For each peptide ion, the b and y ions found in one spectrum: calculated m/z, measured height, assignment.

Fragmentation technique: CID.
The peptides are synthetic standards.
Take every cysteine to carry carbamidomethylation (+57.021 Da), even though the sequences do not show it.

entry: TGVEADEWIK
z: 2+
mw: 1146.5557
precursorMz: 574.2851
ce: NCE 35
mass_to_charge: [890.425, 761.383, 495.251, 690.346, 1001.457, 258.145, 387.187, 989.494, 446.276, 458.225, 888.373, 1046.515, 260.197, 702.294, 523.761]
i: [1.00, 0.67, 0.35, 0.34, 0.18, 0.17, 0.14, 0.13, 0.08, 0.08, 0.05, 0.04, 0.03, 0.03, 0.02]
ann: ["y7+", "y6+", "y8++", "y5+", "b9+", "b3+", "b4+", "y8+", "y3+", "b5+", "b8+", "y9+", "y2+", "b7+", "y9++"]

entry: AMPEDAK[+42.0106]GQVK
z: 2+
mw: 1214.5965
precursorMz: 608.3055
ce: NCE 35
mass_to_charge: [507.267, 1013.526, 431.261, 785.350, 544.207, 787.431, 1069.498]
i: [1.00, 0.07, 0.02, 0.02, 0.01, 0.01, 0.01]
ann: ["y9++", "y9+", "y4+", "b7+", "b5+", "y7+", "b10+"]

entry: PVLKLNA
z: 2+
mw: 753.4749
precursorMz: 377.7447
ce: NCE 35
mass_to_charge: [558.361, 197.128, 657.429, 310.213, 445.277, 333.221, 204.098, 317.182, 438.307, 551.392, 665.434]
i: [1.00, 0.27, 0.16, 0.13, 0.06, 0.03, 0.02, 0.02, 0.02, 0.02, 0.02]
ann: ["y5+", "b2+", "y6+", "b3+", "y4+", "b6++", "y2+", "y3+", "b4+", "b5+", "b6+"]

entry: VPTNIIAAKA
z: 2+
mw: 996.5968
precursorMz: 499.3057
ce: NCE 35
mass_to_charge: [454.782, 449.771, 473.308, 709.424, 801.483, 525.303, 360.224, 638.387, 586.392, 700.435, 289.187, 197.128, 898.536, 412.219, 298.176, 401.245, 780.461, 908.556]
i: [1.00, 0.78, 0.21, 0.13, 0.13, 0.11, 0.10, 0.08, 0.07, 0.07, 0.06, 0.05, 0.05, 0.04, 0.03, 0.03, 0.02, 0.01]
ann: ["b9++", "y9++", "y5+", "b7+", "y8+", "b5+", "y4+", "b6+", "y6+", "y7+", "y3+", "b2+", "y9+", "b4+", "b3+", "y8++", "b8+", "b9+"]

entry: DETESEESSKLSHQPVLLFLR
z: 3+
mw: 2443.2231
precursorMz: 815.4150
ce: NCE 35
mass_to_charge: [857.561, 794.342, 985.619, 1100.584, 1050.060, 877.502, 942.023, 661.440, 725.948, 769.464, 730.313, 562.199, 892.403, 548.355, 760.508, 948.945, 435.271, 1122.443, 1322.559, 605.359, 1209.710, 245.077, 346.124, 429.284, 907.316, 1235.527, 1459.618, 475.167, 691.242, 994.348, 1005.487, 1079.021, 493.313, 842.868, 1135.563, 1587.677]
i: [1.00, 0.73, 0.68, 0.24, 0.23, 0.22, 0.22, 0.10, 0.09, 0.09, 0.08, 0.07, 0.07, 0.06, 0.06, 0.06, 0.05, 0.05, 0.05, 0.04, 0.04, 0.03, 0.03, 0.03, 0.03, 0.03, 0.03, 0.02, 0.02, 0.02, 0.02, 0.02, 0.01, 0.01, 0.01, 0.01]
ann: ["y7+", "b14++", "y8+", "y19++", "y18++", "y15++", "y16++", "y5+", "y12++", "y13++", "b13++", "b5+", "b16++", "y4+", "y6+", "b17++", "y3+", "b10+", "b12+", "y10++", "y10+", "b2+", "b3+", "y7++", "b8+", "b11+", "b13+", "b4+", "b6+", "b9+", "b18++", "b19++", "y8++", "b15++", "b20++", "b14+"]

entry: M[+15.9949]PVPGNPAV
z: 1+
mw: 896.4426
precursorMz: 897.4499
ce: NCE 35
mass_to_charge: [554.293, 612.281, 653.362, 780.371, 344.164, 286.176, 498.238, 400.219, 750.414]
i: [1.00, 0.29, 0.20, 0.08, 0.06, 0.05, 0.02, 0.01, 0.01]
ann: ["y6+", "b6+", "y7+", "b8+", "b3+", "y3+", "b5+", "y4+", "y8+"]

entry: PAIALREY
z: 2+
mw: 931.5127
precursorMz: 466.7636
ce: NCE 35
mass_to_charge: [651.346, 764.430, 169.097, 580.309, 282.181, 353.218, 835.467, 376.227, 182.081, 751.446, 622.404, 382.719, 311.124, 326.177]
i: [1.00, 0.99, 0.53, 0.43, 0.30, 0.24, 0.23, 0.21, 0.16, 0.13, 0.09, 0.08, 0.05, 0.03]
ann: ["y5+", "y6+", "b2+", "y4+", "b3+", "b4+", "y7+", "b7++", "y1+", "b7+", "b6+", "y6++", "y2+", "y5++"]